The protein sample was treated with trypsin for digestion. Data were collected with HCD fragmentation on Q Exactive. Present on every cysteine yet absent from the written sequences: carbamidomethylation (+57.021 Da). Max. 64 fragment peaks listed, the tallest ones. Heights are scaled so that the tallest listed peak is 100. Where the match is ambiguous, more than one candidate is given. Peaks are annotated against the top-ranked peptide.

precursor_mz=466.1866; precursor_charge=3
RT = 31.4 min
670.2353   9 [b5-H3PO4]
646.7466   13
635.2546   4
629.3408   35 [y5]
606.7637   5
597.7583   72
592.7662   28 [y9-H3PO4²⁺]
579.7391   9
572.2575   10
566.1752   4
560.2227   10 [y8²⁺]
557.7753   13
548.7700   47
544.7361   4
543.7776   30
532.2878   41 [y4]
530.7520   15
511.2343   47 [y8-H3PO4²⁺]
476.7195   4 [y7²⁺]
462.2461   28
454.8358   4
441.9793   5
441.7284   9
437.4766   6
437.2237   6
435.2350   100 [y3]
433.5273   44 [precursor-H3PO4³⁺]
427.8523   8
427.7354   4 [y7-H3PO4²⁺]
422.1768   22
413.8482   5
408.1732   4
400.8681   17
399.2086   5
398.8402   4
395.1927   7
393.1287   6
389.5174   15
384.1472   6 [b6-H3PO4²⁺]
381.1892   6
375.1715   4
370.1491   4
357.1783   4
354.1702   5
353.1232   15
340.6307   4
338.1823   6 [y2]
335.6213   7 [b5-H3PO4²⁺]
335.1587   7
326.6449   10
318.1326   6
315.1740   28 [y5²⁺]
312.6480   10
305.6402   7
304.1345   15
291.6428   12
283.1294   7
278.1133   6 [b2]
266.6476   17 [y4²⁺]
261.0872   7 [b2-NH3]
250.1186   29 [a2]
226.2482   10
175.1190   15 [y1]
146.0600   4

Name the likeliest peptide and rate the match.
NYS(+79.97)RS(+79.97)PPPYR
Posterior probability: 0.99
Alternative assignments: -

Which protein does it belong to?
Serine/arginine-rich splicing factor RSZ22A (RSZ22A, Q9SJA6), residues 166 to 175; the same sequence is also encoded elsewhere (other genes: 3).